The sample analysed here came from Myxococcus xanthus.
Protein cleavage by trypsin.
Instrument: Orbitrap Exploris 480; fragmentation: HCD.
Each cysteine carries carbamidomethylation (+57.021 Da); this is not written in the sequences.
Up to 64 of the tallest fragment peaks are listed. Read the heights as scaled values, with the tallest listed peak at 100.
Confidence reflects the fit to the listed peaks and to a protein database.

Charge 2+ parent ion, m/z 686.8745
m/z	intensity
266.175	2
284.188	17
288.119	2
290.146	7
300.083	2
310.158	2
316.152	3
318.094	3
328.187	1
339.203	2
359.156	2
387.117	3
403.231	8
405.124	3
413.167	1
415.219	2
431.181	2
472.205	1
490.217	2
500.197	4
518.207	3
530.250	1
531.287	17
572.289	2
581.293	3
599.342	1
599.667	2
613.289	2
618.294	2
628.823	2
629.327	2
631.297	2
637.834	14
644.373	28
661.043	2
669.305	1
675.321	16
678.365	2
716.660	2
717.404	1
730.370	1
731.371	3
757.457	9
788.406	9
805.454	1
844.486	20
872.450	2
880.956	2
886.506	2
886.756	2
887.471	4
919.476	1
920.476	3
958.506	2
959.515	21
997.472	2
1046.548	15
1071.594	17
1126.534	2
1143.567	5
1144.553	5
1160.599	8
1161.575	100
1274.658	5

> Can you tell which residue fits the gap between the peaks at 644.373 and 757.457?
Gap 113.084: leucine or isoleucine (L/I), residue mass 113.084.

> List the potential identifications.
VLNSDSILQIDR
Posterior probability: 99%
Other contenders: none

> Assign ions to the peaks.
290.146 y2 +DR; 403.231 y3 +I; 531.287 y4 +Q; 644.373 y5 +L; 757.457 y6 +I; 844.486 y7 +S; 959.515 y8 +D; 1046.548 y9 +S; 1160.599 y10 +N; 1143.567 y10-NH3; 572.289 y10-NH3^2+; 628.823 y11-NH3^2+; 678.365 precursor-NH3^2+; 316.152 internal-DSI; 629.327 y11-NH3^2+ 13C

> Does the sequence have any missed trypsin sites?
None.

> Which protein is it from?
Dihydrolipoyl dehydrogenase (BHS09_20770, A0AAE6G222), residues 161 to 172; it is shared, with other genes numbering 1.

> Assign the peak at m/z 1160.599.
m/z 1160.599 is assigned as y10, that is, the last 10 residues (NSDSILQIDR), charge 1+.

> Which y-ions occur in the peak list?
y2, y3, y4, y5, y6, y7, y8, y9 and y10.